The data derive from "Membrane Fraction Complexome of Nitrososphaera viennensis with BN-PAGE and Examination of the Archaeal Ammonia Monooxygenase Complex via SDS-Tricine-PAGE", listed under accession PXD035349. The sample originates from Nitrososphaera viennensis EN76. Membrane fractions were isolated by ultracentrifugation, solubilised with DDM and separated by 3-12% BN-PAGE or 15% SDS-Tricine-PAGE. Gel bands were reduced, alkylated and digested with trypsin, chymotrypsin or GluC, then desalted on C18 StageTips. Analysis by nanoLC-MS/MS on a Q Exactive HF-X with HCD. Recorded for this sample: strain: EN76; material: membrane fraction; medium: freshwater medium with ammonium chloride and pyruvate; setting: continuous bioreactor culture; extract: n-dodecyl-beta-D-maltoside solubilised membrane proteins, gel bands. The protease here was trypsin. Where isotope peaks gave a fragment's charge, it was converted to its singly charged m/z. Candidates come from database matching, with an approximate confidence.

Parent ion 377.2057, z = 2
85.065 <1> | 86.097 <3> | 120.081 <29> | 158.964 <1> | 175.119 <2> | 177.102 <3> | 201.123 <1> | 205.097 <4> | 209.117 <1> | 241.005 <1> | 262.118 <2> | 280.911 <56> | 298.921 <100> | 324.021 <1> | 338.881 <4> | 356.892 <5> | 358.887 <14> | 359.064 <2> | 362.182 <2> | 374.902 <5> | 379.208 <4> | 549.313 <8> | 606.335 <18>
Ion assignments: 86.097 [L/I immonium]; 120.081 [F immonium]; 175.119 [y1]; 177.102 [a2]; 205.097 [b2]; 262.118 [b3]; 362.182 [y3-17]; 379.208 [y3]; 549.313 [y5]; 606.335 [y6]
Candidate sequences:
1. FGGLFGR	0.99
Modified residues: none
Molecular formula: C36H52N10O8
Theoretical neutral mass: 752.3970 Da
Mass error: -0.1 ppm
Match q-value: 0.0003
Neutral mass: 752.397 Da